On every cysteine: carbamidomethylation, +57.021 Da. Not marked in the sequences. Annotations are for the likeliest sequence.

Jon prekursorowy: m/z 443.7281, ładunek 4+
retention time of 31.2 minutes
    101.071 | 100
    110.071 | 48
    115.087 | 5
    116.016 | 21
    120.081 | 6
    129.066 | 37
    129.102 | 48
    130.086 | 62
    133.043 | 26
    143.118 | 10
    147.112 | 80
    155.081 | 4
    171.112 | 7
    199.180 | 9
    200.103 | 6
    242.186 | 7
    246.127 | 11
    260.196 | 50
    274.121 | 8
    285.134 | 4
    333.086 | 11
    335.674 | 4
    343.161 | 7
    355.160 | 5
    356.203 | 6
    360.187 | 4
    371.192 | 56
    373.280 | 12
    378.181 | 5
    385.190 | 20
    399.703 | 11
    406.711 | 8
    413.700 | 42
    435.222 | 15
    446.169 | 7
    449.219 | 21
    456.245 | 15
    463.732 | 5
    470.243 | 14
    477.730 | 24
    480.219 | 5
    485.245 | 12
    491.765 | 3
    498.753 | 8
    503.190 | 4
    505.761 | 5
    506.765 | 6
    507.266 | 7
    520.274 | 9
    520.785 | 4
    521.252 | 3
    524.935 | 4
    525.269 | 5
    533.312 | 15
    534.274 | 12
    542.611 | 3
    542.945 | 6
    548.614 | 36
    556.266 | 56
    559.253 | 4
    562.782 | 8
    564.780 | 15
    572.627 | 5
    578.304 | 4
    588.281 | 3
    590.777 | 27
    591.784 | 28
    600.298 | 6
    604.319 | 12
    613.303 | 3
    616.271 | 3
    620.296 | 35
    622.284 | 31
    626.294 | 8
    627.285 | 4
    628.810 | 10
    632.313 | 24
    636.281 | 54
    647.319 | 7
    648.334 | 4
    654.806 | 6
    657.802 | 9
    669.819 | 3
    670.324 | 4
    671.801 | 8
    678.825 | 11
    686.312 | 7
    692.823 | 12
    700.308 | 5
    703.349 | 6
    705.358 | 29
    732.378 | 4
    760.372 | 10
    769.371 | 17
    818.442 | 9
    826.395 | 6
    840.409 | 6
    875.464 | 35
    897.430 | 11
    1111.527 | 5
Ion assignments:
m/z 101.071: a2
m/z 110.071: immonium H
m/z 120.081: immonium F
m/z 129.066: b2
m/z 129.102: y1-18
m/z 130.086: y1-17
m/z 133.043: immonium C(cam)
m/z 143.118: internal-GL-28
m/z 147.112: y1
m/z 171.112: internal-GL
m/z 200.103: b3
m/z 242.186: y2-18
m/z 246.127: internal-CI-28
m/z 260.196: y2
m/z 274.121: internal-CI
m/z 285.134: internal-FH
m/z 333.086: internal-GDC
m/z 343.161: internal-GLGD
m/z 356.203: internal-AQR
m/z 373.280: y3
m/z 446.169: internal-LGDC
m/z 449.219: b8^2
m/z 477.730: b9^2
m/z 485.245: internal-AQRE
m/z 506.765: y9^2
m/z 507.266: y9^2+i
m/z 524.935: y13^3
m/z 525.269: b10-18^2
m/z 533.312: y4
m/z 534.274: b10^2
m/z 548.614: y14^3
m/z 562.782: b11^2
m/z 613.303: b6
m/z 620.296: b12^2
m/z 648.334: y5
m/z 700.308: b13^2
m/z 705.358: y6
m/z 732.378: a7
m/z 760.372: b7
m/z 818.442: y7
m/z 875.464: y8
m/z 897.430: b8
ID: GAAQREFHGLGDCIIK (very strong)
Elemental formula: C76H122N24O23S
Theoretical neutral mass: 1770.8835 Da
Share of listed intensity explained: 55%
Cleavages seen: 12 of 15
Source protein: ADP/ATP translocase 1 (SLC25A4, P12235)
Order not shown by the fragments: G1-A2, Q4-E6

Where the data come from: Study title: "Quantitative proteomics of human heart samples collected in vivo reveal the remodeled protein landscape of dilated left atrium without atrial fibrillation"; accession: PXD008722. Species of origin: Homo sapiens. Conditions of this sample: material: right atrium biopsy; clinical group: mitral valve regurgitation; fraction: 3. Protein digestion was performed with trypsin. Run on Q Exactive, fragmented with HCD.